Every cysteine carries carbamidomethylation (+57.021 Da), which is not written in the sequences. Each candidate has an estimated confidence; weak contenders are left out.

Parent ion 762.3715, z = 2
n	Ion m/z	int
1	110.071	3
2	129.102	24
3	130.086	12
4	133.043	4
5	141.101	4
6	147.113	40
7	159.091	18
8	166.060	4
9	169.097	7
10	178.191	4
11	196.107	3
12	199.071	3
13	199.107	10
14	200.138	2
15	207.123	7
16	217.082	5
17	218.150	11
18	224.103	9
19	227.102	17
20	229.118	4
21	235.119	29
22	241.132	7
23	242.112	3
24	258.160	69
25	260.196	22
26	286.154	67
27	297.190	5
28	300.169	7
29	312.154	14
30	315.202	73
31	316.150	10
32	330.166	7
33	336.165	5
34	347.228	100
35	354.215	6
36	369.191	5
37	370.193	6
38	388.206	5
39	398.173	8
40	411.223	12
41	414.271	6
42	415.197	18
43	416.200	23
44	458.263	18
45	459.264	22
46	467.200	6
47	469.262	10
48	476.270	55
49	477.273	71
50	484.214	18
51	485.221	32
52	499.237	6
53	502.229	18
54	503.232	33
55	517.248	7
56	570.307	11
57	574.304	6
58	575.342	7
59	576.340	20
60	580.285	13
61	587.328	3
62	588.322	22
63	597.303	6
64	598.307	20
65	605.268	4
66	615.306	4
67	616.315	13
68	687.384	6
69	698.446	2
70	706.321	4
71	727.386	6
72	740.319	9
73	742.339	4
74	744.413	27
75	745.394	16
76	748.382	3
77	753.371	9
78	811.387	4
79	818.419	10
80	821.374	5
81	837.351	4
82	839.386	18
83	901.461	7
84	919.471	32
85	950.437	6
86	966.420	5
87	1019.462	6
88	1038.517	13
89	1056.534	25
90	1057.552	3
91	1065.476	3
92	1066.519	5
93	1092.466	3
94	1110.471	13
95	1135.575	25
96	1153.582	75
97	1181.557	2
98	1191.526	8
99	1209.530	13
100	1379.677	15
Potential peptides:
1. GSPEPHTMICVPAK: 99%
Calculated mass: 1522.7272 Da
Precursor mass error: +0.8 ppm
Matched intensity: 32%
Bond coverage: 12 of 13
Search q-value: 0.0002
Order not shown by the fragments: G1-S2
Ions assigned: 147.113 y1; 218.150 y2; 315.202 y3; 414.271 y4; 574.304 y5; 687.384 y6; 818.419 y7; 919.471 y8; 1056.534 y9; 1153.582 y10; 1379.677 y12; 242.112 b3; 605.268 b6; 706.321 b7; 837.351 b8; 950.437 b9; 1110.471 b10; 1209.530 b11; 129.102 y1-H2O; 130.086 y1-NH3; 200.138 y2-H2O; 297.190 y3-H2O; 901.461 y8-H2O; 1038.517 y9-H2O; 1135.575 y10-H2O; 224.103 b3-H2O; 1092.466 b10-H2O; 1191.526 b11-H2O; 753.371 prec-H2O^2+; 336.165 int PHT; 740.319 int PHTMIC; 110.071 H immonium; 133.043 C(cam) immonium

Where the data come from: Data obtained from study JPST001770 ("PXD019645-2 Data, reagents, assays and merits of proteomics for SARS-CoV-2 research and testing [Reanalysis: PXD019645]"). The sample was digested using trypsin. Measured on Orbitrap Fusion Lumos.